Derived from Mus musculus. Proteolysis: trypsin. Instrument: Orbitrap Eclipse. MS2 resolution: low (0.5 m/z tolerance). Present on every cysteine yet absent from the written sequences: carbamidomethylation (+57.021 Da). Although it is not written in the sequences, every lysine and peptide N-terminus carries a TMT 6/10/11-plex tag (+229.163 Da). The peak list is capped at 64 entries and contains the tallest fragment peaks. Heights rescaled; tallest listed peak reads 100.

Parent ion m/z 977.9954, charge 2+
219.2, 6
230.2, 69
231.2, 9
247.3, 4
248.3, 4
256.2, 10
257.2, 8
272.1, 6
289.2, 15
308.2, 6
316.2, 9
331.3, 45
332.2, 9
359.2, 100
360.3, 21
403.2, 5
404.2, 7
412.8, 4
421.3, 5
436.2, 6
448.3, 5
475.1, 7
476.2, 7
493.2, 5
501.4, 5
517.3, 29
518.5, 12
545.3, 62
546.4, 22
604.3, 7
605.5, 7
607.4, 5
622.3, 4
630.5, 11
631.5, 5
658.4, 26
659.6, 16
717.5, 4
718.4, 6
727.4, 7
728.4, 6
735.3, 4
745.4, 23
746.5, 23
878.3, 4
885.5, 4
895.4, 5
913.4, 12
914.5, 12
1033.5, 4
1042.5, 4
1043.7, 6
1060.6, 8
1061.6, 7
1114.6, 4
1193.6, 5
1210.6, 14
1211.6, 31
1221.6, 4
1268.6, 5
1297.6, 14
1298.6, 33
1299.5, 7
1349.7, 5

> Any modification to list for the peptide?
No, none.

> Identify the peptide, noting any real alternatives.
EWISPAFCQWFVR - 99%

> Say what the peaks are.
256.2: y(2)-H2O, 331.3: a(1), 359.2: b(1), 360.3: b(1) iso1, 403.2: y(3)-H2O, 404.2: y(3)-NH3, 421.3: y(3), 448.3: y(6)^2+, 517.3: a(2), 545.3: b(2), 546.4: b(2) iso1, 607.4: y(4), 630.5: a(3), 658.4: b(3), 718.4: y(5)-NH3, 727.4: b(4)-H2O, 735.3: y(5), 745.4: b(4), 878.3: y(6)-NH3, 885.5: a(6), 913.4: b(6), 1060.6: b(7), 1193.6: y(9)-NH3, 1210.6: y(9), 1297.6: y(10)

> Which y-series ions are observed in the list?
y3, y4, y5, y6, y9 and y10.